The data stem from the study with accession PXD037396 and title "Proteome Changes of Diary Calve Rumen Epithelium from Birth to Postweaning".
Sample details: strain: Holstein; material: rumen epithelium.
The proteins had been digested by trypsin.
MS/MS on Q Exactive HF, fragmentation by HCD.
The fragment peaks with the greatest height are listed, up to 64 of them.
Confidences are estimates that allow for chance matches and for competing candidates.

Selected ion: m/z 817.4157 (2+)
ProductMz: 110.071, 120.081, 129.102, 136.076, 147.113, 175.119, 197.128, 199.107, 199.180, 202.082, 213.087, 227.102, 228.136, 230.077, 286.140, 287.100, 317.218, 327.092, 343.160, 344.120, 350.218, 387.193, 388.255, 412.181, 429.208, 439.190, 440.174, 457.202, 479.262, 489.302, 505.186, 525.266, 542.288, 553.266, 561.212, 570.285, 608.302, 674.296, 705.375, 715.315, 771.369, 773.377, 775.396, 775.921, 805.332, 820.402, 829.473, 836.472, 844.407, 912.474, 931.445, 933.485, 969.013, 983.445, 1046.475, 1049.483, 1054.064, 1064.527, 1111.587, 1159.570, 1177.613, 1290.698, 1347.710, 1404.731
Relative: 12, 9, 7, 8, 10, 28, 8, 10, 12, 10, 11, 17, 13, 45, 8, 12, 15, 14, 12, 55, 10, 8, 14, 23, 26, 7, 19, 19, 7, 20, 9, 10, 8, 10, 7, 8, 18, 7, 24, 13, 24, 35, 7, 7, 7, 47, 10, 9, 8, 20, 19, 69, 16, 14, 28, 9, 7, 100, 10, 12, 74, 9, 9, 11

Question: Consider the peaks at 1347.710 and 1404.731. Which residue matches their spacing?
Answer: The observed gap, 57.021, agrees with the residue mass of glycine (G), 57.021.

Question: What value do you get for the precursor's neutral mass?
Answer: 1632.817 Da, found by subtracting 1.00728 from the m/z and multiplying the difference by 2.

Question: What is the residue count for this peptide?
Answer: Peptide length = 16 residues.

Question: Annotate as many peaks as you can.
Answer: 1064.527: y10, 1177.613: y11, 933.485: y9, 344.120: b4, 820.402: y8, 230.077: b2, 429.208: a5, 705.375: y7, 489.302: y5, 457.202: b5, 440.174: b5-NH3, 317.218: y3, 327.092: b4-NH3, 388.255: y4, 343.160: internal-DGGL, 287.100: b3, 1404.731: y14, 147.113: y1, 202.082: a2, 553.266: b6-NH3, 1290.698: y12, 1347.710: y13, 542.288: a6, 570.285: b6, 129.102: y1-H2O, 439.190: b5-H2O

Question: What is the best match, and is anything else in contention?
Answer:
- NDGGLLMIDSETAGIK - highly likely

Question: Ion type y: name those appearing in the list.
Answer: y1, y3, y4, y5, y7, y8, y9, y10, y11, y12, y13 and y14.

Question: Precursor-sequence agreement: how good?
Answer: Error +8.5 ppm vs. calculated m/z 817.4087.

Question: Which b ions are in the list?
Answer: b2, b3, b4, b5 and b6.

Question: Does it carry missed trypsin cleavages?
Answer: No.